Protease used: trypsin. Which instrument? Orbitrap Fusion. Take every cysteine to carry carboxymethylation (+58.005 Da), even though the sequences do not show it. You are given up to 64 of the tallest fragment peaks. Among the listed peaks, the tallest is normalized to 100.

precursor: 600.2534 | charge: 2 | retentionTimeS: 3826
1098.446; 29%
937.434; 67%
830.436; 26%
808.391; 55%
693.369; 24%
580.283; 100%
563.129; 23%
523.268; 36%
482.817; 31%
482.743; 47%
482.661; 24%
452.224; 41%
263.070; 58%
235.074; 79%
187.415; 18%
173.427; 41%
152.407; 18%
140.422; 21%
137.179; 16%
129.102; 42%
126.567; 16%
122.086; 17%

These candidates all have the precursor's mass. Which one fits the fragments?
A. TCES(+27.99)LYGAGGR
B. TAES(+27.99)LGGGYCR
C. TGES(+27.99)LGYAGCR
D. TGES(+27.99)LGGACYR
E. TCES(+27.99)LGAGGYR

(E)
Matching b and y ions: 6 for A, 1 for B, 1 for C, 1 for D and 8 for E.

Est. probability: 90%
What each peak is: 452.224 y4+; 523.268 y5+; 580.283 y6+; 693.369 y7+; 808.391 y8+; 937.434 y9+; 1098.446 y10+; 263.070 b2+; 235.074 a2+